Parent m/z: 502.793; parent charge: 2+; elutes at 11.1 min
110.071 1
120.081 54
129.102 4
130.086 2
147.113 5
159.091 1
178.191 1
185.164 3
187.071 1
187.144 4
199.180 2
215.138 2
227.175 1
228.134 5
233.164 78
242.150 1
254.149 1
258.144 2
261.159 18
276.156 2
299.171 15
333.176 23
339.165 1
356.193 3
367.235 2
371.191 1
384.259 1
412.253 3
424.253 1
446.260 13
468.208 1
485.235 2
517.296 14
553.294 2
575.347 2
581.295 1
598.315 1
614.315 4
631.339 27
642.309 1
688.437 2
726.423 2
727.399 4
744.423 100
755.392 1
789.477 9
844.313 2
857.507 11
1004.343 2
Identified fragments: y1 147.113, y2 276.156, y3 333.176, y4 446.260, y5 517.296, y6 631.339, y7 744.423, y8 857.507, b2 261.159, y1-H2O 129.102, y1-NH3 130.086, y2-H2O 258.144, y6-NH3 614.315, y7-NH3 727.399, a2 233.164, int. GE 187.071, int. IL-CO 199.180, int. IL 227.175, int. LN 228.134, int. ALG 242.150, int. LNA 299.171, int. NALG 356.193, int. ALGE 371.191, int. ILNA 412.253, immonium F 120.081
Peptide candidates: {"FILNALGEK": 0.99}
Modified residues: none
Molecular formula: C47H77N11O13
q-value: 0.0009
Order not shown by the fragments: none

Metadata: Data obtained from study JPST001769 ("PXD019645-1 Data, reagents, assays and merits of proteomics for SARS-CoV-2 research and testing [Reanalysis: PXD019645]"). Digestion was done with trypsin. Analysis was carried out on Orbitrap Fusion Lumos.